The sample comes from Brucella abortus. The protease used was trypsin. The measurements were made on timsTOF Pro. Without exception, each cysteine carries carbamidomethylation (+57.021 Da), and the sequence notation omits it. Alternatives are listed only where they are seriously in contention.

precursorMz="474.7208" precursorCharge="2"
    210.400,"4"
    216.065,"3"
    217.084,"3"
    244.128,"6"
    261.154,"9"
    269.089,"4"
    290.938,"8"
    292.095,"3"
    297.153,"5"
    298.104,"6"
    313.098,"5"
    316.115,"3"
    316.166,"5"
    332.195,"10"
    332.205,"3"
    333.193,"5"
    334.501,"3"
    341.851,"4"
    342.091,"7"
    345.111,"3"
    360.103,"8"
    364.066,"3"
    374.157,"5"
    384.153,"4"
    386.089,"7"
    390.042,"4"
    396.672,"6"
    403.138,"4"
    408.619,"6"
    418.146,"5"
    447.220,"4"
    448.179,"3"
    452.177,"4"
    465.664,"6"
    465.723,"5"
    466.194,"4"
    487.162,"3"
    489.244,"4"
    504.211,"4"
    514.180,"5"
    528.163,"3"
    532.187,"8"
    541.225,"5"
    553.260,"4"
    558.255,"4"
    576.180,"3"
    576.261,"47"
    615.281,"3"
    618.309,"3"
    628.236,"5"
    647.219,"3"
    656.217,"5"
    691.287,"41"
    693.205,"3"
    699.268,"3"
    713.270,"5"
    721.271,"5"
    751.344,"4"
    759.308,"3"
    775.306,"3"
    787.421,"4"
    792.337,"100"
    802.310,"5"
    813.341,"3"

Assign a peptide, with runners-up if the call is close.
GVTDEDANK (0.99)

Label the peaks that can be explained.
792.34 [y7] | 576.26 [y5] | 691.29 [y6] | 332.20 [y3] | 261.15 [y2] | 360.10 [DED internal] | 342.09 [DED-H2O internal] | 244.13 [y2-NH3] | 298.10 [EDA-H2O internal] | 396.67 [y7++] | 802.31 [b8] | 447.22 [y4] | 558.26 [y5-H2O] | 775.31 [y7-NH3] | 217.08 [TD internal] | 316.12 [EDA internal]